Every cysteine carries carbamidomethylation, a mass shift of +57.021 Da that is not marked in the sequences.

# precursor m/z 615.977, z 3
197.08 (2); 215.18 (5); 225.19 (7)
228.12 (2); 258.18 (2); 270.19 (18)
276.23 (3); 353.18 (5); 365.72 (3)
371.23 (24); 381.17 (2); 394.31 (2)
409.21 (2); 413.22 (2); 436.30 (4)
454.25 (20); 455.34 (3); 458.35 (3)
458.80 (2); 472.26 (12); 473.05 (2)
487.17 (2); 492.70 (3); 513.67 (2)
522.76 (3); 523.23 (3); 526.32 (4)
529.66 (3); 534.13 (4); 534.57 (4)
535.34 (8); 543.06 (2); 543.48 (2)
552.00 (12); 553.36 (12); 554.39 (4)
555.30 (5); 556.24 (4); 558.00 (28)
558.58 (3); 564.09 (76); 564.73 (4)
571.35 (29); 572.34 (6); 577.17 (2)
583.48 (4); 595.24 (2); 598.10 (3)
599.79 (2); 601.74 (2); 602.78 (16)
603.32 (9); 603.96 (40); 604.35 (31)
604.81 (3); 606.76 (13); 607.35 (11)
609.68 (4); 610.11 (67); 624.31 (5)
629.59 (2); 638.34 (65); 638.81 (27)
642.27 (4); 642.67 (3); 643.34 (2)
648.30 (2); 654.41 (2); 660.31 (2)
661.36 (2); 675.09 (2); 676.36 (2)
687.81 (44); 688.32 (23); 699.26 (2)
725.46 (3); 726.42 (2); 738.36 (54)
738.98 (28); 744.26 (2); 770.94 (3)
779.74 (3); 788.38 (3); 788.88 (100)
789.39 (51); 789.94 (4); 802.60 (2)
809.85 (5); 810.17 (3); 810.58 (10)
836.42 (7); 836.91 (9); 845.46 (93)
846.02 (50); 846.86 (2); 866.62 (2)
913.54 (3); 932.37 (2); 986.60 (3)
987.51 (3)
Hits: {"GVLTTVACEQGGFLHTR": "99%"}
Mods: only the fixed ones
Elemental formula: C79H128N24O25S
Calculated monoisotopic mass: 1844.9203 Da
Intensity explained: 55%
Cleavages seen: 9 of 16
Protein's organism: Prymnesium parvum
Order not fixed by the main ion series: G1-V2, C8-F13, T16-R17
Assigned peaks:
276.23,y2 +TR
413.22,y3 +H
526.32,y4 +L
602.78,y10(2+)
638.34,y11(2+) +A
687.81,y12(2+) +V
738.36,y13(2+) +T
788.88,y14(2+) +T
845.46,y15(2+) +L
564.09,y15(3+)
270.19,b3 +GVL
371.23,b4 +T
472.26,b5 +T
571.35,b6 +V
454.25,b5-18
553.36,b6-18
610.11,precursor-18(3+)
455.34,b5-18 iso1
554.39,b6-18 iso1
572.34,b6 iso1

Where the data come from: Origin (species): Prymnesium parvum. Recorded for this sample: strain: 12B1; material: lyophilized cell pellet; extract: tryptic peptides (urea/SDS lysate). The digesting enzyme was trypsin. Spectra from Orbitrap Fusion, fragmentation method CID. Fragment masses are of low resolution, good to about 0.5 m/z.